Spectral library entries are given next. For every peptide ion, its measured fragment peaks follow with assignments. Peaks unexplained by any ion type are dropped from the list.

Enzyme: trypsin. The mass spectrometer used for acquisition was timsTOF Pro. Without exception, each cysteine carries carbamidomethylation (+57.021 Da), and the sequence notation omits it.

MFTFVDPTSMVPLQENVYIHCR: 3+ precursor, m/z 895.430
(251.118 56) <a2>
(279.115 55) <b2>
(362.151 156) <b3-H2O>
(362.167 81) <FVD internal>
(380.161 98) <b3>
(417.180 75) <PTSM internal>
(472.206 155) <y3>
(495.258 52) <FTFV internal>
(509.219 113) <b4-H2O>
(516.248 136) <PTSMV internal>
(527.231 82) <b4>
(598.304 146) <a5>
(626.299 93) <b5>
(681.353 69) <PLQENV internal>
(741.327 173) <b6>
(748.355 98) <y5>
(764.390 86) <y12 2+>
(961.459 131) <y7>
(1090.506 64) <y8>
(1218.569 87) <y9>
(1428.703 999) <y11>
(1846.893 90) <y15>
(1943.938 847) <y16>
(2058.969 811) <y17>
(2158.038 461) <y18>
(2305.108 317) <y19>
(2406.156 447) <y20>
(2553.212 84) <y21>
Certainty: 99%